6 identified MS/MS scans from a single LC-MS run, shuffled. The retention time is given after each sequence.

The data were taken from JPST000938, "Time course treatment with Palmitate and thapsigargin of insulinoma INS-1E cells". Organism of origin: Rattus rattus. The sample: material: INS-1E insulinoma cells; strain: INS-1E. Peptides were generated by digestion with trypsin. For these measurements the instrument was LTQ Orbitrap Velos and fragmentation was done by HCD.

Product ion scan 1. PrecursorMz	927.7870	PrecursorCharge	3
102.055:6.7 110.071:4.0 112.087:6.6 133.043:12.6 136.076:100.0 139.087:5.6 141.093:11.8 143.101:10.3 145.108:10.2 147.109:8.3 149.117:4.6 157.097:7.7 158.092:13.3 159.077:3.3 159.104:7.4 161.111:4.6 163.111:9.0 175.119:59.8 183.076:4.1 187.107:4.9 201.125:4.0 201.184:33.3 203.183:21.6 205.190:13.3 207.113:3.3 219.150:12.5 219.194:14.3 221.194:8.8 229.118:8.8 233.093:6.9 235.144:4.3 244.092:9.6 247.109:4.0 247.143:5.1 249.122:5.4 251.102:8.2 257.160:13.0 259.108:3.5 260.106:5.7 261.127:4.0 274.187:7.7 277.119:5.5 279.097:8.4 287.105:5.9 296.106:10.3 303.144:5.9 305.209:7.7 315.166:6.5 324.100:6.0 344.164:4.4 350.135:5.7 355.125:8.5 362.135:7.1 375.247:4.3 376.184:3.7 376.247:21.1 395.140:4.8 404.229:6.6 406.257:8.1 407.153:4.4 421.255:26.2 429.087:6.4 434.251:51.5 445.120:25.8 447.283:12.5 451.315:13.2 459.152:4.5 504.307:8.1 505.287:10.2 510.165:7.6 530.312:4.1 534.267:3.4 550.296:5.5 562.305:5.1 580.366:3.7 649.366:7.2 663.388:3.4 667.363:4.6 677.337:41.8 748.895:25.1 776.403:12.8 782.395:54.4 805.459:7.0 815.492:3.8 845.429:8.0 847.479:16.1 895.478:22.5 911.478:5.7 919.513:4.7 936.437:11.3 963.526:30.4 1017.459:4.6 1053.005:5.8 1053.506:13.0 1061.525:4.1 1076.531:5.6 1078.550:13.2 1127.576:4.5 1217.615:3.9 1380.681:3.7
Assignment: (+304.21)-EAGDVC(+57.02)YADVYRDGTGVVEFVR, near certain, 99%
Peak annotations:
136.076: immonium Y
175.119: y1
434.251: b1
677.337: b4
963.526: y9
421.255: y3
748.895: y13^2+
158.092: y1-NH3
1078.550: y10
1053.506: y18^2+ M+1
257.160: y2-NH3
776.403: b5
133.043: immonium C(cam)
219.150: int FV-CO
936.437: b6
296.106: int C(+57.02)Y-CO
505.287: b2
244.092: int AGD
229.118: int VE
406.257: a1
274.187: y2
305.209: whole tag
157.097: int GV
510.165: int C(+57.02)YAD
649.366: y5
805.459: y7
102.055: immonium E
404.229: y3-NH3
112.087: immonium R-NH3
315.166: int GTGV
324.100: int C(+57.02)Y
1053.005: y18^2+
260.106: int VC(+57.02)
350.135: int YAD
550.296: y4
277.119: int EF
249.122: int EF-CO
247.143: int FV
562.305: b3
395.140: int C(+57.02)YA
1017.459: b16^2+
1061.525: y10-NH3
201.125: int VE-CO
1217.615: y11-NH3
1380.681: y12-NH3
376.184: int VEF
259.108: int EF-H2O
534.267: int DVYR
159.077: int GT
Probable co-eluting peptide: (+304.21)-AAGYDLYSAYDYTIPSM(+15.99)EK(+304.21), charge 3, m/z 928.12; its peaks: b2 447.283, y1 451.315, b3 504.307, y2 580.366, b4 667.363, b5 782.395, b6 895.478, y5 911.478
tR = 69.8 min

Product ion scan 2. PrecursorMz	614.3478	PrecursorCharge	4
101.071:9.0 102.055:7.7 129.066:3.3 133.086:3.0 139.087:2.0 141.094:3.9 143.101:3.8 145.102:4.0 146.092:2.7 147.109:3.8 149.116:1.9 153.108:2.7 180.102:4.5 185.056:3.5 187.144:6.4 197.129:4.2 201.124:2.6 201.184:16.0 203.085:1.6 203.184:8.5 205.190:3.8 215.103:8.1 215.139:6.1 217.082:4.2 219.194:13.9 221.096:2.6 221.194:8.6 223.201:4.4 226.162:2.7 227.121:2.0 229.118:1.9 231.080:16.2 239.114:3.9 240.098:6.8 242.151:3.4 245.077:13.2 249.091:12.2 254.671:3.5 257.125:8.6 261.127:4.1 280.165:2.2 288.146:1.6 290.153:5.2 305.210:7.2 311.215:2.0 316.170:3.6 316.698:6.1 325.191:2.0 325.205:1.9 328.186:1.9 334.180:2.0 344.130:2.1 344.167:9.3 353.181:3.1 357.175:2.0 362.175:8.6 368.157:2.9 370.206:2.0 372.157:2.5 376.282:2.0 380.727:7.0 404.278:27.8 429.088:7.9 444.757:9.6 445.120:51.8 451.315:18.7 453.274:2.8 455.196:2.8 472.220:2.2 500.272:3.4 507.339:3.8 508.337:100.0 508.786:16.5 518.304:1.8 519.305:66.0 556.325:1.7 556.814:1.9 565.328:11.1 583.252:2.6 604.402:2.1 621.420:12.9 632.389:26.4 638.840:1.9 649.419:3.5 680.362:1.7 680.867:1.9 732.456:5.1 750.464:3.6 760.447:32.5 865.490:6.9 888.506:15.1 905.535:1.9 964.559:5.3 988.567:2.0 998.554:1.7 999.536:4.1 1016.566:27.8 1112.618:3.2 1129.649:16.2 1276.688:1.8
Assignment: (+304.21)-VDLQQQIM(+15.99)TIVDELGK(+304.21), near certain, 99%
Peak annotations:
508.337: y2
519.305: b2
760.447: b4
404.278: b1
1016.566: b6
632.389: b3
451.315: y1
231.080: int M(+15.99)T-H2O
1129.649: b7
888.506: b5
245.077: int DE
621.420: y3
249.091: int M(+15.99)T
344.167: int IM(+15.99)T-H2O
101.071: immonium Q
257.125: int QQ
362.175: int IM(+15.99)T
215.103: int VD
102.055: immonium E
305.210: whole tag
865.490: y5
187.144: int TI-CO
215.139: int TI
964.559: y6
732.456: y4-H2O
217.082: int DE-CO
197.129: int TI-H2O
999.536: b6-NH3
261.127: int IM(+15.99)
750.464: y4
254.671: y2^2+
242.151: int LQ
1112.618: b7-NH3
226.162: y1^2+
221.096: int M(+15.99)T-CO
201.124: int DL-CO
988.567: a6
357.175: int DLQ
376.282: a1
311.215: y3^2+
370.206: int LQQ
229.118: int DL
328.186: int IVD
1276.688: b8
998.554: b6-H2O
tR = 90.6 min

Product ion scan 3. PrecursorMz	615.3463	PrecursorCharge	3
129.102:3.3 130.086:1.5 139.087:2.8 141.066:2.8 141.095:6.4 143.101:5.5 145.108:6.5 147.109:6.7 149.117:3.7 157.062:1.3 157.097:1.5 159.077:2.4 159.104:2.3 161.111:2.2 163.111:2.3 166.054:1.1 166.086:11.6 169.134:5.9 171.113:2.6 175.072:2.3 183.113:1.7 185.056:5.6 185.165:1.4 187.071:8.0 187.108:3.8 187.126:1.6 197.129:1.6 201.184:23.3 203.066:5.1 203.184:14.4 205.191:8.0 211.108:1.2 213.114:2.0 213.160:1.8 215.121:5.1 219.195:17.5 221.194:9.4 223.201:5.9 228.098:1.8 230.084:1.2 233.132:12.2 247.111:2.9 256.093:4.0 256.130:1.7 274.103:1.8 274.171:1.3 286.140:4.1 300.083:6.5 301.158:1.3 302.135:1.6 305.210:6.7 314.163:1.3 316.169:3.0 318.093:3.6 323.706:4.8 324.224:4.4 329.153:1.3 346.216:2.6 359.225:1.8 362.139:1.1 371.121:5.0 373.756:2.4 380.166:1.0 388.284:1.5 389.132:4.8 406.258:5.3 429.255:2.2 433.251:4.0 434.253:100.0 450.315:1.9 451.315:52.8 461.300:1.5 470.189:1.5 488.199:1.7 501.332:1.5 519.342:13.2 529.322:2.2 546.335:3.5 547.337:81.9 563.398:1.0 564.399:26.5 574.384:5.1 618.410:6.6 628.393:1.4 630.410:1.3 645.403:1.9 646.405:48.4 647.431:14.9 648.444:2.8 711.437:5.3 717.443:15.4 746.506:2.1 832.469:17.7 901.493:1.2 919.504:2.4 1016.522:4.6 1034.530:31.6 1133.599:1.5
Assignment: (+304.21)-EIVADSDVM(+15.99)LK(+304.21), near certain, 99%
Peak annotations:
434.253: b1
547.337: b2
451.315: y1
646.405: b3
1034.530: b7
564.399: y2
832.469: b5
717.443: b4
647.431: y3-CH4SO
519.342: a2
187.071: int AD
305.210: whole tag
618.410: a3
300.083: int DSD-H2O
185.056: int DS-H2O
406.258: a1
711.437: y3
203.066: int DS
389.132: int ADSD
1016.522: b7-H2O
286.140: int VAD
256.093: int ADS-H2O
318.093: int DSD
247.111: int VM(+15.99)
648.444: y3-CH4SO M+1
171.113: int VA
919.504: b6
159.077: int AD-CO
175.072: int DS-CO
529.322: b2-H2O
746.506: y4-CH4SO
274.103: int ADS
213.160: int IV
302.135: int SDV
1133.599: b8
628.393: b3-H2O
185.165: int IV-CO
901.493: b6-H2O
362.139: int DVM(+15.99)
tR = 56.9 min

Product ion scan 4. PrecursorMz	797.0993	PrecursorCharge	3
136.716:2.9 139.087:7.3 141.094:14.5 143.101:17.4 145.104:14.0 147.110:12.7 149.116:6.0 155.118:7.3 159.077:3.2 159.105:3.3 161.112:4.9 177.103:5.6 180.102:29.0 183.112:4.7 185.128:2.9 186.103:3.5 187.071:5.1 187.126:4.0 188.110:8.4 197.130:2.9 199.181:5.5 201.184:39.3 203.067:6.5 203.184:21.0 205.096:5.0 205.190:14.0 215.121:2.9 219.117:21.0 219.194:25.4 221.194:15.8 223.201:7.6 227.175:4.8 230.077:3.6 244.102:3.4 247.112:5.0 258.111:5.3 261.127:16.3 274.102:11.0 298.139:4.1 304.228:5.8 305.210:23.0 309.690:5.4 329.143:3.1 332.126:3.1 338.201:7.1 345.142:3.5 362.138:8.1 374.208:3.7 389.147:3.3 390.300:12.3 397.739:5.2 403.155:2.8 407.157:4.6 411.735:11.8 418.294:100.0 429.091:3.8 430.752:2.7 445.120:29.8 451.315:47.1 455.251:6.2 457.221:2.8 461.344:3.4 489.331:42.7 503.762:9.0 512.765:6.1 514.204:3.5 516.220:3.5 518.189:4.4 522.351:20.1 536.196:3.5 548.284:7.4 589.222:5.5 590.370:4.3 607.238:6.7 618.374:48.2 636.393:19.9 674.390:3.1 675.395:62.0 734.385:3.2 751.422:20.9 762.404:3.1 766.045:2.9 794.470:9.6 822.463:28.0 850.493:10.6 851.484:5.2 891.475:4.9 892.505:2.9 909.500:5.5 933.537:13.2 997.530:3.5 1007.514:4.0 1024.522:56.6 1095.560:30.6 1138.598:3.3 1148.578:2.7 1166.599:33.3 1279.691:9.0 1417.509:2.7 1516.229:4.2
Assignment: (+304.21)-IAEGFSDAALIM(+15.99)VDNAK(+304.21), near certain, 99%
Peak annotations:
418.294: b1
675.395: b4
1024.522: b7
618.374: b3
451.315: y1
489.331: b2
1166.599: b9
1095.560: b8
822.463: b5
305.210: whole tag
219.117: int M(+15.99)V-CO
751.422: y4
522.351: y2
636.393: y3
261.127: int IM(+15.99)
933.537: y6-CH4SO
390.300: a1
274.102: int SDA
850.493: y5
794.470: a5
1279.691: b10
362.138: int M(+15.99)VD
203.067: int SD
177.103: int GF-CO
909.500: b6
199.181: int LI-CO
258.111: int AEG
851.484: y5 M+1
187.071: int EG
247.112: int M(+15.99)V
205.096: int GF
891.475: b6-H2O
227.175: int LI
407.157: int GFSD
590.370: a3
374.208: int LIM(+15.99)
230.077: int DN
345.142: int SDAA
997.530: y6
461.344: a2
1138.598: a9
159.077: int EG-CO
734.385: y4-NH3
329.143: int VDN
674.390: y10-H2O^2+
185.128: int AL
1148.578: b9-H2O
tR = 74.6 min

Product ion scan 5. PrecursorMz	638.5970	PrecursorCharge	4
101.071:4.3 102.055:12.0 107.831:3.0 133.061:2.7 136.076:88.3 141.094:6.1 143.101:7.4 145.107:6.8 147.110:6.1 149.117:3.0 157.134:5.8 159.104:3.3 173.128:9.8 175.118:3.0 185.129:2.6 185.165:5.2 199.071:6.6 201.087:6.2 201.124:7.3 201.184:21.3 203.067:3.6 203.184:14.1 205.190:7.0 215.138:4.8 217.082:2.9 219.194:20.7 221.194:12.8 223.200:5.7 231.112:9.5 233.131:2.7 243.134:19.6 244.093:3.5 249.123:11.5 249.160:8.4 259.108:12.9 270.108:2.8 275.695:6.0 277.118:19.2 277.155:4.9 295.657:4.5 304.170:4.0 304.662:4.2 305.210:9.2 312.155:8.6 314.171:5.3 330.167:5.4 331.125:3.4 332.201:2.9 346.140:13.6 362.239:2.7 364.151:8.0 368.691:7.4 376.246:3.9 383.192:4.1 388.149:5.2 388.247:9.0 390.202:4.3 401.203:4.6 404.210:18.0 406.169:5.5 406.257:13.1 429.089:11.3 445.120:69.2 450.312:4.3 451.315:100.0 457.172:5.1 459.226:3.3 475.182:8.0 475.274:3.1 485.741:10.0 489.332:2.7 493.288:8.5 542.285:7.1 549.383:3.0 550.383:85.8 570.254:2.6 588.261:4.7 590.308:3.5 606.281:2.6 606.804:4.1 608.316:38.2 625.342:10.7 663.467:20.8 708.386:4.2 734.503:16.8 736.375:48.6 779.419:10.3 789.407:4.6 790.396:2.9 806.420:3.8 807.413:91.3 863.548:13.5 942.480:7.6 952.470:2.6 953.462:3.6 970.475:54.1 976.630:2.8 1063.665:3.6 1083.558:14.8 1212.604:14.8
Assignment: (+304.21)-TSDQAYIEFESIEAIVK(+304.21), near certain, 99%
Peak annotations:
451.315: y1
807.413: b5
136.076: immonium Y
550.383: y2
970.475: b6
736.375: b4
608.316: b3
663.467: y3
243.134: int IE
277.118: int EF
734.503: y4
1212.604: b8
1083.558: b7
346.140: int FES-H2O
863.548: y5
406.257: b1
259.108: int EF-H2O
102.055: immonium E
249.123: int EF-CO
779.419: a5
173.128: int SI-CO
305.210: whole tag
312.155: int ESI-H2O
493.288: b2
249.160: int YI-CO
364.151: int FES
942.480: a6
201.124: int SI
199.071: int ES-H2O
201.087: int EA
275.695: y2^2+
157.134: int AI-CO
330.167: int ESI
314.171: int IEA
277.155: int YI
215.138: int IE-CO
789.407: b5-H2O
401.203: int SIEA
390.202: int IEF
101.071: immonium Q
708.386: a4
1063.665: y7
203.067: int SD
244.093: int DQ
590.308: b3-H2O
331.125: int SDQ
475.274: b2-H2O
217.082: int ES
976.630: y6
185.129: int AI
952.470: b6-H2O
tR = 82.3 min

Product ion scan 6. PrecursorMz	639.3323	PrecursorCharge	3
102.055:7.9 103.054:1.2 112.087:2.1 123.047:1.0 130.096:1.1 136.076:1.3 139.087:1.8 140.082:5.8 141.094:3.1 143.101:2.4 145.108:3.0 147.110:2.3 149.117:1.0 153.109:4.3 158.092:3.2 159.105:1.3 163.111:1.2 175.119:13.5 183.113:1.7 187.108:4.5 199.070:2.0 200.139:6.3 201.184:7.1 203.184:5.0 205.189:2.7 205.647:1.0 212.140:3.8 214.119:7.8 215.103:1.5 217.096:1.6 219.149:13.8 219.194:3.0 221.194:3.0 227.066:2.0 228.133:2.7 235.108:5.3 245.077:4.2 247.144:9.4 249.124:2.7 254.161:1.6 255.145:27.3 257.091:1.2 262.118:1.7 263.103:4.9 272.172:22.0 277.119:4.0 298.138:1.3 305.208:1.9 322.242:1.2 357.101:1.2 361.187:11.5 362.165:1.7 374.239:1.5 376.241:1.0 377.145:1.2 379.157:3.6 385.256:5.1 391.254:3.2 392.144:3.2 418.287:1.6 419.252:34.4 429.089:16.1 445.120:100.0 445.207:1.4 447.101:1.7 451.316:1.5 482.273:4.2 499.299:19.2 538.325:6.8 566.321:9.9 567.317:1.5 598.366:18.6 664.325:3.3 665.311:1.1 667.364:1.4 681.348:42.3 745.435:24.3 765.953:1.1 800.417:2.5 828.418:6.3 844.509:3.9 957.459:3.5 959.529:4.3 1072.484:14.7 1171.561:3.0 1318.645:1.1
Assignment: (+304.21)-NFDFEDVFVNIPR, near certain, 99%
Peak annotations:
681.348: b3
419.252: b1
255.145: y2-NH3
745.435: y6
272.172: y2
499.299: y4
598.366: y5
1072.484: b6
219.149: int VF-CO
175.119: y1
361.187: int FVN
566.321: b2
247.144: int VF
102.055: immonium E
214.119: int VN
538.325: a2
828.418: b4
200.139: int NI-CO
235.108: int FD-CO
385.256: y3
263.103: int FD
187.108: int DV-CO
959.529: y8
482.273: y4-NH3
245.077: int ED
277.119: int FE
844.509: y7
957.459: b5
664.325: b3-NH3
158.092: y1-NH3
392.144: int DFE
1171.561: b7
249.124: int FE-CO
228.133: int NI
800.417: a4
112.087: immonium R-NH3
227.066: int ED-H2O
305.208: whole tag
362.165: int DVF
254.161: y2-H2O
567.317: b2 M+1
215.103: int DV
tR = 85.7 min